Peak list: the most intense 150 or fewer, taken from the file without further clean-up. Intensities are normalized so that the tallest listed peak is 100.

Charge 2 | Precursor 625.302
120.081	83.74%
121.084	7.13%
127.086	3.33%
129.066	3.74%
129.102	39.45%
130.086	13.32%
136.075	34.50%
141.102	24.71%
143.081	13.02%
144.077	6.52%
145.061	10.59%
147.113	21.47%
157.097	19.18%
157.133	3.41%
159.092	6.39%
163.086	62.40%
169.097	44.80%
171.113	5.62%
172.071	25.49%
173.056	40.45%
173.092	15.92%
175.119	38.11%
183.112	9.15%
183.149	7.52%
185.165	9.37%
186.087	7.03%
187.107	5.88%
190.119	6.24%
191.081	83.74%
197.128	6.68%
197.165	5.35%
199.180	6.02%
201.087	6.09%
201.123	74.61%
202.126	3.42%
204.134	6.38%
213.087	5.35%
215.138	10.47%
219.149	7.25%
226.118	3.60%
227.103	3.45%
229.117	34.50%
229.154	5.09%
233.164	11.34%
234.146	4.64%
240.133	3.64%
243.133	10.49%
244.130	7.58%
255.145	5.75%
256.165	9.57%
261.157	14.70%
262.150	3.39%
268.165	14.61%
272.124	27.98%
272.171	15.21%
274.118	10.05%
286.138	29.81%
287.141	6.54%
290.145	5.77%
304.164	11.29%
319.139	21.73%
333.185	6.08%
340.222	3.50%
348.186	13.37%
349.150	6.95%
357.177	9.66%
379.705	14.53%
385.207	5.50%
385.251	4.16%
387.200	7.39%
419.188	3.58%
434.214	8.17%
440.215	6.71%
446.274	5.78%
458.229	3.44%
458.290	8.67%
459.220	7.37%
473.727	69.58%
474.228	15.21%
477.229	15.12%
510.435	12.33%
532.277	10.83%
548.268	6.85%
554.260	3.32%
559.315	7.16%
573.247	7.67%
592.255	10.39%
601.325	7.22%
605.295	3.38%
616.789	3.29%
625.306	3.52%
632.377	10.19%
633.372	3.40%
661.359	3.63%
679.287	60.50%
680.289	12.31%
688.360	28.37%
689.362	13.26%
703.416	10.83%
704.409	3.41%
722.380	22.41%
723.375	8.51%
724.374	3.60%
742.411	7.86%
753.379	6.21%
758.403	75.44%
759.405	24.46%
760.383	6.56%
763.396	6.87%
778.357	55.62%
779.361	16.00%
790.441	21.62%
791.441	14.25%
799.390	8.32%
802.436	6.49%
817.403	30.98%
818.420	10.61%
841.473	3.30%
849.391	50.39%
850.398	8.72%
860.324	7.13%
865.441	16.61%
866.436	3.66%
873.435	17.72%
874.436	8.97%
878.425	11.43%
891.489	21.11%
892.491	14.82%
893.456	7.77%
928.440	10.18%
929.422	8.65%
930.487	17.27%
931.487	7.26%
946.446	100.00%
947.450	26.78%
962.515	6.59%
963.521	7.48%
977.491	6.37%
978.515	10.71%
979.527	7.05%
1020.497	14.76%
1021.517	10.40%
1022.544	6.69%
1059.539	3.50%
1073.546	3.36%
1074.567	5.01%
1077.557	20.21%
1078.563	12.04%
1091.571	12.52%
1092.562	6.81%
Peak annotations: y1 +K 147.113, y2 +S 234.146, y3 +N 348.186, y4 +E 477.229, y5 +D 592.255, y6 +S 679.287, y7 +V 778.357, y8 +A 849.391, y9 +P 946.446, y9(2+) 473.727, b1 +[Carbamyl]-F 191.081, b2 +L 304.164, y1-H2O 129.102, y1-NH3 130.086, y4-H2O 459.220, y9-H2O 928.440, y9-NH3 929.422, a1 163.086, parent-NH3(2+) 616.789, parent(2+) 625.306, int PAV 268.165, F immonium 120.081, F immonium isotope 121.084, y9(2+) isotope 474.228, y6 isotope 680.289, y7 isotope 779.361, y8 isotope 850.398, y9 isotope 947.450
Suggested sequence: [Carbamyl]-FLPAVSDENSK
Confidence in the match: 0.95
Chemical formula: C54H84N14O20
Calculated monoisotopic mass: 1248.5986 Da
Backbone bonds with an ion: 10 of 10

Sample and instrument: In terms of species, the sample is from Homo sapiens. The protease here was trypsin. Fragmentation by HCD.